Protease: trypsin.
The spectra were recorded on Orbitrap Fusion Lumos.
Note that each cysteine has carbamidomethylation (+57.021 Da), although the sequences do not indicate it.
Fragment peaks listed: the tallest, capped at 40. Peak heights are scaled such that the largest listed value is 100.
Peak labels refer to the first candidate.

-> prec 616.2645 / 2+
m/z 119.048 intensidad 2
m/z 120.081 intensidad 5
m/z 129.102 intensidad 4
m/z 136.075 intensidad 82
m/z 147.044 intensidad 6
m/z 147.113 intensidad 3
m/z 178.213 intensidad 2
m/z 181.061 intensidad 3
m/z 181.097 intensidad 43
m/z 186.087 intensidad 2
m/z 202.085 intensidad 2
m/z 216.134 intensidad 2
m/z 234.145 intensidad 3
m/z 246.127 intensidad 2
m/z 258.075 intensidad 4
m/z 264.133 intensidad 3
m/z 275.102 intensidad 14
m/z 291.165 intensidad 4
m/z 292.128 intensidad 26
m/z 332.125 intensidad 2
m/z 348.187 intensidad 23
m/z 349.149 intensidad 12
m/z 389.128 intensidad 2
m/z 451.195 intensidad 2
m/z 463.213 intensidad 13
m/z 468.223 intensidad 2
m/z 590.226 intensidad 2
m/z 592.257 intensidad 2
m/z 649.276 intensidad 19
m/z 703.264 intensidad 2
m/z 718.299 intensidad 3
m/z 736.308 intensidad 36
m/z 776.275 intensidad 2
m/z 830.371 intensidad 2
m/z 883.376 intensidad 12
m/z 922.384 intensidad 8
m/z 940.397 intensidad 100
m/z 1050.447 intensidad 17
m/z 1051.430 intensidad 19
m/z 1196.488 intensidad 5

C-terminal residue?
Lysine, K.

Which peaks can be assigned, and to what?
F immonium at 120.081, y1-H2O at 129.102, Y immonium at 136.075, y1 at 147.113, int QG at 186.087, y2-H2O at 216.134, y2 at 234.145, a2 at 264.133, b2-NH3 at 275.102, y3 at 291.165, b2 at 292.128, b3-NH3 at 332.125, y4 at 348.187, b3 at 349.149, int SGED at 389.128, y5 at 463.213, y6 at 592.257, y7 at 649.276, y8-H2O at 718.299, y8 at 736.308, y9 at 883.376, y10-H2O at 922.384, y10 at 940.397, y11-H2O at 1050.447, y11-NH3 at 1051.430

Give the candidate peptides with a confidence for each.
YQGFSGEDGGSK, confident, 99%

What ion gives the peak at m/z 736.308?
m/z 736.308 is assigned as y8, that is, the last 8 residues (SGEDGGSK), charge 1+.

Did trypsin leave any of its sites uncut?
No missed cleavages.

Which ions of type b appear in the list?
b2 and b3.

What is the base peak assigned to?
The ion y10 gives the peak at m/z 940.397; it corresponds to the last 10 residues (GFSGEDGGSK), charge 1+.